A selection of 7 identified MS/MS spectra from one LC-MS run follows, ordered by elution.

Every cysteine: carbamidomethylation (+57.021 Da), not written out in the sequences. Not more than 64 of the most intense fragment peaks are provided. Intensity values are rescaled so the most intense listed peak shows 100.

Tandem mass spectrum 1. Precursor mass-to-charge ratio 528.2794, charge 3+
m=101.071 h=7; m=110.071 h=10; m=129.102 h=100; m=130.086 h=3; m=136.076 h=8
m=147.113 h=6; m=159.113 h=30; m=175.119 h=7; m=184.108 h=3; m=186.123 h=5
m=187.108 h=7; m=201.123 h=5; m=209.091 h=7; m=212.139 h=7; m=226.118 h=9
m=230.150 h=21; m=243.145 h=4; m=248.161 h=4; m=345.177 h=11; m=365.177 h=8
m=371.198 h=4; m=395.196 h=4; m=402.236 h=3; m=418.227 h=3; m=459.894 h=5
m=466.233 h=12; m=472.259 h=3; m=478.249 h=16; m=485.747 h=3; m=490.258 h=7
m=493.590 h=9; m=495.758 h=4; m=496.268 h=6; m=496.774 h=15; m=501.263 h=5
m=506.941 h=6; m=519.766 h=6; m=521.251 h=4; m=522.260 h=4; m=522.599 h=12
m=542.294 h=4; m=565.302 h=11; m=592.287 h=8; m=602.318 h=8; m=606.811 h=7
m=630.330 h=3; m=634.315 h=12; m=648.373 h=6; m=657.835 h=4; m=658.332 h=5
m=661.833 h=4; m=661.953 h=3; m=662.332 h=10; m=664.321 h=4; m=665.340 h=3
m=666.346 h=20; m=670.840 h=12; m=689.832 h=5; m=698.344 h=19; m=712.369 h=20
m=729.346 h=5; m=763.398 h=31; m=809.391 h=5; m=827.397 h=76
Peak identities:
- y1 +R, 175.119
- y4 +AM[+15.9949]Q, 521.251
- y5 +A, 592.287
- y6 +H, 729.346
- y6++, 365.177
- y9++ +AGI, 485.747
- y10++ +I, 542.294
- y11++ +E, 606.811
- y12++ +Q, 670.840
- y13+++ +K, 490.258
- b2 +NK, 243.145
- b9++, 496.268
- y12-H2O++, 661.833
- y12-NH3++, 662.332
- b2-NH3, 226.118
- precursor-CH4SO+++, 506.941
- precursor-NH3+++, 522.599
- imm(Q), 101.071
- imm(H), 110.071
Putative IDs:
1. NKQEIAGIHAAM[+15.9949]QR [highly likely, 90%]
Intensity explained: 20%
Protein match: Aminopeptidase P family protein (DWX27_16935, A0A415AEP2)
Protein positions: 305-318
Taxon: Bacteroides intestinalis
Precursor neutral mass: 1581.816 Da
Order taken from the database: A6-I8, A11-Q13
Another precursor seems to contribute: TKDFVAM[+15.9949]TK (2+, m/z 528.77): y1 147.113, b2 230.150, y2 248.161, b3 345.177, y3 395.196, y4 466.233, y5 565.302, y6 712.369, b7 809.391, y7 827.397

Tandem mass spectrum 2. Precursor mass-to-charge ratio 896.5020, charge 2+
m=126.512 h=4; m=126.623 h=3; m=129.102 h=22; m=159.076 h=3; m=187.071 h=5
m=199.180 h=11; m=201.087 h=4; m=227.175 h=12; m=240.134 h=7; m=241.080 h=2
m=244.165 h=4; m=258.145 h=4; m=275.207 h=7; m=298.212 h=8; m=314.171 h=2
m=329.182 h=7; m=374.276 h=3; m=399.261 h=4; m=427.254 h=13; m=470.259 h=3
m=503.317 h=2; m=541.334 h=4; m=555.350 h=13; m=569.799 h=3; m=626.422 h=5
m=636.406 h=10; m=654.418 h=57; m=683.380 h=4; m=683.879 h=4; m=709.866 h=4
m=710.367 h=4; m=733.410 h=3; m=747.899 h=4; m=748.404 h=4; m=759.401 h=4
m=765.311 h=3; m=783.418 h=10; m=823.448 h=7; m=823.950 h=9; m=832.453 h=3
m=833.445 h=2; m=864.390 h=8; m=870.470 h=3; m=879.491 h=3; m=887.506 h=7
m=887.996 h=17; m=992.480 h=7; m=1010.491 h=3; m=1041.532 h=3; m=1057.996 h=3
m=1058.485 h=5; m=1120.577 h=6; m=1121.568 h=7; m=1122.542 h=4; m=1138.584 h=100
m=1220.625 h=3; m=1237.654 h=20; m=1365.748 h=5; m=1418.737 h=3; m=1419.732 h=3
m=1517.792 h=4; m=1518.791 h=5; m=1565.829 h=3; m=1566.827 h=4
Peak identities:
- y2 +KK, 275.207
- y3 +V, 374.276
- y4 +E, 503.317
- y6 +TE, 733.410
- y7 +H, 870.470
- y9 +GN, 1041.532
- y10 +P, 1138.584
- y10++, 569.799
- y11 +V, 1237.654
- y12 +K, 1365.748
- y12++, 683.380
- y13++ +E, 747.899
- y14 +A, 1565.829
- y14++, 783.418
- b2 +LI, 227.175
- b3 +A, 298.212
- b4 +E, 427.254
- b5 +K, 555.350
- b6 +V, 654.418
- b13, 1418.737
- b13++, 709.866
- b14 +V, 1517.792
- b14++, 759.401
- b15++ +K, 823.448
- y1-H2O, 129.102
- y10-H2O, 1120.577
- y10-NH3, 1121.568
- y11-NH3, 1220.625
- b6-H2O, 636.406
- a2, 199.180
- a4, 399.261
- a6, 626.422
- precursor-NH3++, 887.996
- internal-AE, 201.087
- internal-EK-H2O, 240.134
- internal-EK, 258.145
- internal-IAE, 314.171
- internal-AEK, 329.182
- y12++ iso1, 683.879
- b13++ iso1, 710.367
- y13++ iso1, 748.404
- b15++ iso1, 823.950
- b13 iso1, 1419.732
- b14 iso1, 1518.791
- y14 iso1, 1566.827
Putative IDs:
1. LIAEKVPGNHTEEVKK [highly likely, 90%]
2. IIAEKVPGNHTEEVKK [less likely, 10%]
Intensity explained: 85%
Precursor neutral mass: 1790.989 Da
Order taken from the database: G8-N9, T11-E12

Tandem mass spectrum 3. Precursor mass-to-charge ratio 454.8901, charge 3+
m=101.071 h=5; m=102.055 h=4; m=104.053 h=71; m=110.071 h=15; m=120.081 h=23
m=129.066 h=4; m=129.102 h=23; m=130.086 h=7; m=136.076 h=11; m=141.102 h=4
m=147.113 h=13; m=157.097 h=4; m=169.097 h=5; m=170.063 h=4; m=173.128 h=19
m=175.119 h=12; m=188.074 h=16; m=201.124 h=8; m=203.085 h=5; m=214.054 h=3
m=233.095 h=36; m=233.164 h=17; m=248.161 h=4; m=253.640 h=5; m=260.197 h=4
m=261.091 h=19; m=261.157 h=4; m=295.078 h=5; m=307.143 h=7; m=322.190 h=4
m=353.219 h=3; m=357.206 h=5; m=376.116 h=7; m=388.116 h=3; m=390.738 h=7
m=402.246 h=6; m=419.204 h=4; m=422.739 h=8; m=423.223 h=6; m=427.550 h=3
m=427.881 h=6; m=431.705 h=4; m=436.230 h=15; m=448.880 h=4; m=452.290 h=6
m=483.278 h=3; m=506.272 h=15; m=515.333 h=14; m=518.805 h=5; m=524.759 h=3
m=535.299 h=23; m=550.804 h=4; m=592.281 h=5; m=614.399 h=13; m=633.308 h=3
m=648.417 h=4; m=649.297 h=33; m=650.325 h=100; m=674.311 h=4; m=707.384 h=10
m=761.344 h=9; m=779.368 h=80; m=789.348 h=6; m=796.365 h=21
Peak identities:
- y1 +R, 175.119
- y2 +F, 322.190
- y4 +PS, 506.272
- y4++, 253.640
- y7++ +TTH, 423.223
- b3-NH3, 388.116
- a1, 101.071
- precursor-H2O+++, 448.880
- imm(E), 102.055
- imm(M), 104.053
- imm(H), 110.071
- imm(F), 120.081
Putative IDs:
1. QEM[+15.9949]LTTHPSFR [highly likely, 90%]
Intensity explained: 21%
Precursor neutral mass: 1361.648 Da
Order taken from the database: Q1-L4, T5-H7, P8-S9
Another precursor seems to contribute: MEDVNFR (2+, m/z 455.71): b2 261.091, b3 376.116, y3 436.230, y4 535.299, y5 650.325, y6 779.368

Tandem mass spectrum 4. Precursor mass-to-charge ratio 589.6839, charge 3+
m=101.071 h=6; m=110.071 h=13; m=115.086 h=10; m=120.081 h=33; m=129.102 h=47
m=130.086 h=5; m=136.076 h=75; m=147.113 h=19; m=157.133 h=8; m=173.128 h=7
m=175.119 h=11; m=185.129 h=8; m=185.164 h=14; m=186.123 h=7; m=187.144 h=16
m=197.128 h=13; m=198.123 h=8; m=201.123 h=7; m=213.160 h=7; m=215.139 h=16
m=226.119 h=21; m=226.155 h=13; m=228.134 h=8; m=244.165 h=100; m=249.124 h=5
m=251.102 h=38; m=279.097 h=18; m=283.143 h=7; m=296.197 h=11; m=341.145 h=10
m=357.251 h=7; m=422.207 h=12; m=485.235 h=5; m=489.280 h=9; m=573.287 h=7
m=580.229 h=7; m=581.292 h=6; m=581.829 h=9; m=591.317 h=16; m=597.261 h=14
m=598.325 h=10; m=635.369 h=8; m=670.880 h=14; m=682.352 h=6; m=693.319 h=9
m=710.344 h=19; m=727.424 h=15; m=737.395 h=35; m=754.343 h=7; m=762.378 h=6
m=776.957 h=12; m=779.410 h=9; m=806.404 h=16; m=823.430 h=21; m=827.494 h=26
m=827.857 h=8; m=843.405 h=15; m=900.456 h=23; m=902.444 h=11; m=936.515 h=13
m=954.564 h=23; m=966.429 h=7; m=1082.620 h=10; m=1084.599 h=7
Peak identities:
- y1 +K, 147.113
- y8, 827.494
- y10 +EQ, 1084.599
- y13++ +AGK, 670.880
- y14++ +L, 727.424
- y15++ +V, 776.957
- b2 +LT, 215.139
- y1-H2O, 129.102
- y1-NH3, 130.086
- b2-H2O, 197.128
- b3-H2O, 296.197
- a2, 187.144
- imm(Q), 101.071
Putative IDs:
1. LTVLAGKEQPSLQAALK [highly likely, 90%]
Intensity explained: 21%
Precursor neutral mass: 1766.030 Da
Order taken from the database: L1-T2, A5-K7, E8-Q9, P10-L16

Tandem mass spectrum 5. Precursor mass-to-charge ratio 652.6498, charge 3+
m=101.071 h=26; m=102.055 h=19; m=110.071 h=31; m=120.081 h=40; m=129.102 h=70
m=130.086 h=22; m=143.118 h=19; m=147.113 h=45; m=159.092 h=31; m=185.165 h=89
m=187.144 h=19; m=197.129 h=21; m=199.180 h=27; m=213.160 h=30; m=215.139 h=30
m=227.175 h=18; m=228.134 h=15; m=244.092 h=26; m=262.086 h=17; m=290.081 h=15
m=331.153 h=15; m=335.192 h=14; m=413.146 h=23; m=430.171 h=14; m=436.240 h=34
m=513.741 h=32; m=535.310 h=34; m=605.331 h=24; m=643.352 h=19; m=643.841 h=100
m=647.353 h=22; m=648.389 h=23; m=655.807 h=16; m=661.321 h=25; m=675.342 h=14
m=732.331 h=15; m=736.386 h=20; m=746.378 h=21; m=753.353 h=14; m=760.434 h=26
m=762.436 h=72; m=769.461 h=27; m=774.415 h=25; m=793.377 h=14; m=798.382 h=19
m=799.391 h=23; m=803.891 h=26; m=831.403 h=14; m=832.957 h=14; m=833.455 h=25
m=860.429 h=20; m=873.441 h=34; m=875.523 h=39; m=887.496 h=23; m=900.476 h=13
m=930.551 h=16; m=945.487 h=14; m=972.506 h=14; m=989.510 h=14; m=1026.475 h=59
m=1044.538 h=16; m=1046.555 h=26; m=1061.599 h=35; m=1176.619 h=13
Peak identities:
- y1 +K, 147.113
- y7, 798.382
- y9 +PM, 1026.475
- y9++, 513.741
- b7, 732.331
- b8 +V, 831.403
- y1-H2O, 129.102
- y1-NH3, 130.086
- imm(Q), 101.071
- imm(F), 120.081
Putative IDs:
1. NATVQM[+15.9949]AVVPMLCGSSFK [highly likely, 90%]
Intensity explained: 20%
Precursor neutral mass: 1954.928 Da
Order taken from the database: N1-A7, P10-M11, L12-F17
Another precursor seems to contribute: VLNDKFGILDGLM[+15.9949]TTVHSTTATQK (4+, m/z 652.34): b2 213.160, y7 736.386, b7 774.415, y8 873.441, b8 887.496, y9 972.506

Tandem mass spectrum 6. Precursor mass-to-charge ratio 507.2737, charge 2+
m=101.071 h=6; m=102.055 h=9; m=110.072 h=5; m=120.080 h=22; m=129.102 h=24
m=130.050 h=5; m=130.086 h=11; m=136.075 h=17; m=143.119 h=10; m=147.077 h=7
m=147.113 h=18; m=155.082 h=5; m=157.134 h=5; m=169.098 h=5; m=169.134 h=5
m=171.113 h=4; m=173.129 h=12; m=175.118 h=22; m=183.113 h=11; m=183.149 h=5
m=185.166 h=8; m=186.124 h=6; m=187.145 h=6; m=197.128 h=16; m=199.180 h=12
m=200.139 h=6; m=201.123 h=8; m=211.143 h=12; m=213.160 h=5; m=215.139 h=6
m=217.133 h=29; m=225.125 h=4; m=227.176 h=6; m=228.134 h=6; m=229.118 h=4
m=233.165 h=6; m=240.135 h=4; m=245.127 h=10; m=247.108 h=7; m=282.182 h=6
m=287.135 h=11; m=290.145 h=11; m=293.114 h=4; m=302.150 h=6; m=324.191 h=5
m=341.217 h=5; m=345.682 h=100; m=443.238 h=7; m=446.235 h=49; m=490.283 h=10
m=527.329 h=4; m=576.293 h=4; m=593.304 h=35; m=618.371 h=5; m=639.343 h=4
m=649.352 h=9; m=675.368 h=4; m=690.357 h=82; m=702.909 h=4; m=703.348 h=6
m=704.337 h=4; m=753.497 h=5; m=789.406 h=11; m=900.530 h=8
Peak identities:
- y1 +R, 175.118
- y2 +D, 290.145
- y4 +GV, 446.235
- y5 +F, 593.304
- y6 +P, 690.357
- y6++, 345.682
- b3 +[-17.0265]-QVL, 324.191
- a2, 183.113
- internal-LP-CO, 183.149
- internal-VL-CO, 185.166
- internal-LP, 211.143
- internal-VL, 213.160
- internal-PF-CO, 217.133
- internal-PF, 245.127
- internal-PFG, 302.150
- imm(Q), 101.071
- imm(F), 120.080
Putative IDs:
1. [-17.0265]-QVLPFGVDR [almost certain, 99%]
Intensity explained: 55%
Precursor neutral mass: 1012.533 Da
Order taken from the database: Q1-L3, G6-V7

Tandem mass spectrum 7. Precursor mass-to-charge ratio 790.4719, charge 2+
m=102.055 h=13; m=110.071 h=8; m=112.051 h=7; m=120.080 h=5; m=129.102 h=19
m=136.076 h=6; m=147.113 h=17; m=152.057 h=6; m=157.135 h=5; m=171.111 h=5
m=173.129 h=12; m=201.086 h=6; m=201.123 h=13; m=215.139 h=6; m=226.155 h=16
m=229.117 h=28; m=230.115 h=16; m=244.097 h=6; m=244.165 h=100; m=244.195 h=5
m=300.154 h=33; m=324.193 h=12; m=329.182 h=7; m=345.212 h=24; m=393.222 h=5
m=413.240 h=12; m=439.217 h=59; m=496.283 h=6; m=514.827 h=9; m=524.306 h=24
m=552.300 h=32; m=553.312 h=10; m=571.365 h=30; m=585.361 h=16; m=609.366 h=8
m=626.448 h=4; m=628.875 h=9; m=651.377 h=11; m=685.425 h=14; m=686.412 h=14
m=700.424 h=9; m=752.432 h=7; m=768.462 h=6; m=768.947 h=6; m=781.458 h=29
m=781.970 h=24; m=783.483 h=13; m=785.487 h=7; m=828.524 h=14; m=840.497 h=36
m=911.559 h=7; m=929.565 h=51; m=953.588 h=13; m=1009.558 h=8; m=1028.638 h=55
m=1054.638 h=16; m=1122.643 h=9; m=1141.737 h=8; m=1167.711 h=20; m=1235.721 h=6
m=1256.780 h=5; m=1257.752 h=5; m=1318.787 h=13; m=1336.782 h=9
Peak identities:
- y1 +K, 147.113
- y2 +P, 244.165
- y3 +T, 345.212
- y6 +ELL, 700.424
- y7 +K, 828.524
- y8 +T, 929.565
- y9 +V, 1028.638
- y9++, 514.827
- y10 +I, 1141.737
- y10++, 571.365
- y11++ +D, 628.875
- y12++ +L, 685.425
- b3 +[-17.0265]-QVL, 324.193
- b4 +D, 439.217
- b5 +I, 552.300
- b6 +V, 651.377
- b7 +T, 752.432
- b9 +KE, 1009.558
- b10 +L, 1122.643
- b11 +L, 1235.721
- b12 +T, 1336.782
- y1-H2O, 129.102
- y2-H2O, 226.155
- y8-H2O, 911.559
- b9-H2O++, 496.283
- b10-NH3++, 553.312
- b11-H2O++, 609.366
- b12-H2O, 1318.787
- a5, 524.306
- precursor-H2O++, 781.458
- precursor-NH3++, 781.970
- internal-VT-CO, 173.129
- internal-VT, 201.123
- internal-LT, 215.139
- internal-LD, 229.117
- imm(E), 102.055
Putative IDs:
1. [-17.0265]-QVLDIVTKELLTPK [almost certain, 99%]
Intensity explained: 71%
Precursor neutral mass: 1578.929 Da
Order taken from the database: Q1-V2

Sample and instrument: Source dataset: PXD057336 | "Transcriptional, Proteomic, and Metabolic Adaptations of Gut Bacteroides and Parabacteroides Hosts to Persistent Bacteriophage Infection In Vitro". Cleaved with trypsin. Run on Orbitrap Exploris 480, fragmented with HCD.